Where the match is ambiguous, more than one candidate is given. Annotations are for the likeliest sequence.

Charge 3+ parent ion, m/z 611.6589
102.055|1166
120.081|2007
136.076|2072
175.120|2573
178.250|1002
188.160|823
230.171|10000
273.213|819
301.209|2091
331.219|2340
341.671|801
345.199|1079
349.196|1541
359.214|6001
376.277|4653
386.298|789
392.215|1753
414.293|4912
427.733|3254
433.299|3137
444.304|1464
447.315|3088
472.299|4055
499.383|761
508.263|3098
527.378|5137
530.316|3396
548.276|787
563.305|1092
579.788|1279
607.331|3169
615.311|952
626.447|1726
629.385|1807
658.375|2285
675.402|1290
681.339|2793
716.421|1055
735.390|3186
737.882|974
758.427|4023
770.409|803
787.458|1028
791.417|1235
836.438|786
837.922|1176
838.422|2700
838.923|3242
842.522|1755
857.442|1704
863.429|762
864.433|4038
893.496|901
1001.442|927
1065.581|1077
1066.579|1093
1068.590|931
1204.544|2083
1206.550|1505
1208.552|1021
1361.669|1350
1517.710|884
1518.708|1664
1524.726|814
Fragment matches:
376.28 y1 +K[TMT6plex]
433.30 y2 +G
675.40 y4 +QN
1361.67 y10
681.34 y10(2+)
737.88 y11(2+) +I
359.21 b1 +[TMT6plex]-E
472.30 b2 +I
716.42 b4 +PF
787.46 b5 +A
530.32 y3-NH3
658.38 y4-NH3
331.22 a1
444.30 a2
102.06 imm(E)
120.08 imm(F)
136.08 imm(Y)
230.17 cleaved tag
Peptide candidates: {"[TMT6plex]-EIPFAAYDQNGK[TMT6plex] with a sodium ion in place of a proton (+21.982 Da); the site is not settled": "high, 90%"}
Taxon: Desulfitobacterium hafniense | Neutral mass: 1831.955 Da

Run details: The analysed material came from Desulfitobacterium hafniense DCB-2. Experimental condition: strain: DCB-2; material: cells; extract: OFF-Gel peptide fraction; fraction: 01. The enzyme used for digestion was trypsin. Mass spectrometer: Orbitrap Fusion Lumos. Fragmentation method: HCD.